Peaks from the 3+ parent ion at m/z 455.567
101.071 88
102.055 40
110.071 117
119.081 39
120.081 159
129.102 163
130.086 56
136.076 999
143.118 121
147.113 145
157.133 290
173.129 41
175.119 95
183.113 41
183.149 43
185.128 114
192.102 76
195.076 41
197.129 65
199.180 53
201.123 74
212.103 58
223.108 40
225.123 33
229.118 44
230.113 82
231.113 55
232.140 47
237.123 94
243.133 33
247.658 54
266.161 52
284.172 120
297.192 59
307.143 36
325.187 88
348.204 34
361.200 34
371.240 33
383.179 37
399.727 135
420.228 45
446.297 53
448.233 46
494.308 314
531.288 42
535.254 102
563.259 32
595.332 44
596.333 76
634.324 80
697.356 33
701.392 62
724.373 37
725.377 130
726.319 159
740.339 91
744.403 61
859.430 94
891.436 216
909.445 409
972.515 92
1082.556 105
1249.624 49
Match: YTQLN(+0.98)SYPLHK
Certainty: 0.99
Alternatives: -
Intensity explained: 40%
Cleavages seen: 6 of 10
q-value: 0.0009
Precursor neutral mass: 1363.679 Da
Fragment ions: 101.071 immonium Q, 110.071 immonium H, 129.102 y1-H2O, 130.086 y1-NH3, 136.076 immonium Y, 147.113 y1, 237.123 a2, 247.658 y4(2+), 266.161 y2-H2O, 284.172 y2, 348.204 PLH internal, 494.308 y4, 744.403 y6, 859.430 y7, 972.515 y8, 1082.556 y9-H2O

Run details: Derived from Nicotiana benthamiana. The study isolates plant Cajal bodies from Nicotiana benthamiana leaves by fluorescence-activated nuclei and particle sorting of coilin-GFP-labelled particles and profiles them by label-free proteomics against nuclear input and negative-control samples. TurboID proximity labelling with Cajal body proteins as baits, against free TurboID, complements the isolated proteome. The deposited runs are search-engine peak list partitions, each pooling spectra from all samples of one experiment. Experimental condition: material: leaf nuclear fractions and isolated Cajal bodies; extract: fluorescence-activated sorted nuclei and particles, crosslink reversed; method: label-free, Orbitrap Exploris 480, top20 HCD; pooled peak list. Cleavage enzyme: trypsin. Fragment m/z values are singly charged equivalents where a charge could be assigned, and as recorded otherwise.